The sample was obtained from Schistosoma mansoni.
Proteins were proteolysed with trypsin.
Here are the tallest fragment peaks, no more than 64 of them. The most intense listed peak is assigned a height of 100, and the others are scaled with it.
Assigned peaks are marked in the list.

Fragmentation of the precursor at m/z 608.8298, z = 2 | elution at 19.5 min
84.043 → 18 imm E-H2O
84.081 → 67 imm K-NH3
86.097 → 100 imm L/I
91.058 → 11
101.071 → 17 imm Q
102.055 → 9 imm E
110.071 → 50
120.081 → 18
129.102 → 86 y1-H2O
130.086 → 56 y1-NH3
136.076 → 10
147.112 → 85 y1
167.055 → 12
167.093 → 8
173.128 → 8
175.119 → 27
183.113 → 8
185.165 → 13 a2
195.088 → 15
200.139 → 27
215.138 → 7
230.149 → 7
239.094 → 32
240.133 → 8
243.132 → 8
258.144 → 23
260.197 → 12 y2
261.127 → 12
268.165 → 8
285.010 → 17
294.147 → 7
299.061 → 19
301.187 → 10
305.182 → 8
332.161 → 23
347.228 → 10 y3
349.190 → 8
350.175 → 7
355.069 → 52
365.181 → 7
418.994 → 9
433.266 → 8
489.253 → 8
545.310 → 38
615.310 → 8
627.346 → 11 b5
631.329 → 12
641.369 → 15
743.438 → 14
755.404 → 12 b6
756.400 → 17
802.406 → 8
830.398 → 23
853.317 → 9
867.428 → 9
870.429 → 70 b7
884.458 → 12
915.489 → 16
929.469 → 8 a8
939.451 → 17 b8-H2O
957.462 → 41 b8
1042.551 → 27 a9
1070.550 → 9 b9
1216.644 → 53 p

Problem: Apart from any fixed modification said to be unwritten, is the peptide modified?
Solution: No.

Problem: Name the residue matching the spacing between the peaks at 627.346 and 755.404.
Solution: The spacing comes out at 128.058. That corresponds to glutamine (Q), residue mass 128.059.

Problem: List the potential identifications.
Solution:
#1 VLREEQDSIK | secure